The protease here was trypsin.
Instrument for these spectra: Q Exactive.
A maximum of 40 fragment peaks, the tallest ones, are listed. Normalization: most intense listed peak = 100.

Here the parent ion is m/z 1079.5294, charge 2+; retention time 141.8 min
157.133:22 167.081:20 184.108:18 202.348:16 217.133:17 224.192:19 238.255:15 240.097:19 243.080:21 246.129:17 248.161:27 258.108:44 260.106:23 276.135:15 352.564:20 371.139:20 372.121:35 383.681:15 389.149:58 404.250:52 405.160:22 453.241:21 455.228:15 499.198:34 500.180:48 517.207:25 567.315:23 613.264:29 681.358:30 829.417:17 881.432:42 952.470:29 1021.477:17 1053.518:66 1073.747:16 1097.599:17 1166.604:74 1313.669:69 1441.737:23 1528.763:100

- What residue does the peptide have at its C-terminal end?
  Lysine, K.

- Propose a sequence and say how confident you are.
  QMEQISQFLTAAENYGVTK 99%

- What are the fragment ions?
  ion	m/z
y14	1528.763
y11	1166.604
y12	1313.669
y10	1053.518
b3	389.149
y4	404.250
b4-NH3	500.180
int. EQ	258.108
y8	881.432
b3-NH3	372.121
b4-H2O	499.198
y6	681.358
b5-NH3	613.264
y9	952.470
y2	248.161
b4	517.207
y13	1441.737
b2	260.106
y5	567.315
b2-NH3	243.080
b3-H2O	371.139
int. EQ-H2O	240.097
int. QF	276.135

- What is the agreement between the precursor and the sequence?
  Error +1.4 ppm vs. calculated m/z 1079.5279.

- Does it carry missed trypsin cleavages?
  There are none.

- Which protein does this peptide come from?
  Transgelin (TAGLN, A0A671TGS5), residues 95 to 113.